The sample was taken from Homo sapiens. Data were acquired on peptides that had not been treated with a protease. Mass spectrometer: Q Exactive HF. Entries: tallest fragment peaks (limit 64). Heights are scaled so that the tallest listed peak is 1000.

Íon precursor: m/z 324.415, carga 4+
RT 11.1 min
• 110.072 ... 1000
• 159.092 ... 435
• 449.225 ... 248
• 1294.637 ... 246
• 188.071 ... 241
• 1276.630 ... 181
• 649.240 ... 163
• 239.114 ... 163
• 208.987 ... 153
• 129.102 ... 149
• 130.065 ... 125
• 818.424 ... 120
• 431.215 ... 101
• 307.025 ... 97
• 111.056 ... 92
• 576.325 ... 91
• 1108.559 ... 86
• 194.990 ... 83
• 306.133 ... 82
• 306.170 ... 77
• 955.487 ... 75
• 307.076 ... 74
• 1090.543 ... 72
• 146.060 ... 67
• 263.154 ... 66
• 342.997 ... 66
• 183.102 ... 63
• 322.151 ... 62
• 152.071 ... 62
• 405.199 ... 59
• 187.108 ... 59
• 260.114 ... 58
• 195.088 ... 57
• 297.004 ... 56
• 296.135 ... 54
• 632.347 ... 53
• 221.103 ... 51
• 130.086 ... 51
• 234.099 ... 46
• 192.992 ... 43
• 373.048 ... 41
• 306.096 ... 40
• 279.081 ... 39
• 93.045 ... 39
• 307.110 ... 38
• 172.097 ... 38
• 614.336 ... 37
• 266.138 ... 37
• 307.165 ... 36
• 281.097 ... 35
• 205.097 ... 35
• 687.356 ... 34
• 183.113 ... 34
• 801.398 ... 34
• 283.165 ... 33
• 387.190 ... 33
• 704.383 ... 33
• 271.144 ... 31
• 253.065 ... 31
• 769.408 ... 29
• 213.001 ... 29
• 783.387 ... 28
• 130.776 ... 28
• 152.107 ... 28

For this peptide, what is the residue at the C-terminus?
Tryptophan [W].

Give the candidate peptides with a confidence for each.
#1 HTTHNQSRKW [0.99]

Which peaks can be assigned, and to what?
- immonium H, 110.072
- b2-H2O++, 111.056
- immonium W, 159.092
- y1+, 205.097
- b2-H2O+, 221.103
- b2+, 239.114
- b5++, 296.135
- b3-H2O+, 322.151
- y4+, 576.325
- y5-NH3+, 687.356
- y5+, 704.383
- y6-NH3+, 801.398
- y6+, 818.424
- y7+, 955.487
- b9+, 1090.543
- precursor+, 1294.637

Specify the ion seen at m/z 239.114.
The m/z 239.114 peak is b2+, meaning the first 2 residues (HT), charge 1+.

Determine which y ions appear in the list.
y1, y4, y5, y6 and y7.

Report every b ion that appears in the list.
b2, b5 and b9.